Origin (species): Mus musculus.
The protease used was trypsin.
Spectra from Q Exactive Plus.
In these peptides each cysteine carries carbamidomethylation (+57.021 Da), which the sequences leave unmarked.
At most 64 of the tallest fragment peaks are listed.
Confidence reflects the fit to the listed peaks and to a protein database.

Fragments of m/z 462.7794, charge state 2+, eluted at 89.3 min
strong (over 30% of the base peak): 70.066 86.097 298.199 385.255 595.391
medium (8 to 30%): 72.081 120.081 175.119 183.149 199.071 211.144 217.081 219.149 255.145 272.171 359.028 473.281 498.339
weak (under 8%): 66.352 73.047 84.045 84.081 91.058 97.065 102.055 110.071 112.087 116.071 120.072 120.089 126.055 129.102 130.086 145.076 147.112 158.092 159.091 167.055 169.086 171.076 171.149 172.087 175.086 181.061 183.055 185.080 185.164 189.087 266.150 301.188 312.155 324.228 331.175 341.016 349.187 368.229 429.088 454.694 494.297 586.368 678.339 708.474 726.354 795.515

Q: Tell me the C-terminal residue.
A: It is arginine (R).

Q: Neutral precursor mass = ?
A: 923.544 Da, where the mass equals 2 times (m/z − 1.00728).

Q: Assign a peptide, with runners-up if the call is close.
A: ESLPILPR
Estimated probability: 99%

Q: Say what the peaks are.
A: 70.066 [immonium P], 84.045 [immonium E-H2O], 86.097 [immonium L/I], 102.055 [a1], 112.087 [immonium R-NH3], 158.092 [y1-NH3], 175.119 [y1], 183.149 [internal LP-CO], 189.087 [a2], 199.071 [b2-H2O], 211.144 [internal LP], 217.081 [b2], 255.145 [y2-NH3], 272.171 [y2], 298.199 [y5(2+)], 312.155 [b3-H2O], 324.228 [internal LPI], 368.229 [y3-NH3], 385.255 [y3], 498.339 [y4], 595.391 [y5], 708.474 [y6]

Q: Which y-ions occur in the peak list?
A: y1, y2, y3, y4, y5 and y6.

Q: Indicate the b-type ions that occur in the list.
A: b2.

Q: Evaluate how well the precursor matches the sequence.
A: Calculation gives m/z 462.7793, hence an error of +0.2 ppm.

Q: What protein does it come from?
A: WD repeat and coiled-coil-containing protein (Wdcp, Q6NV72), residues 110 to 117.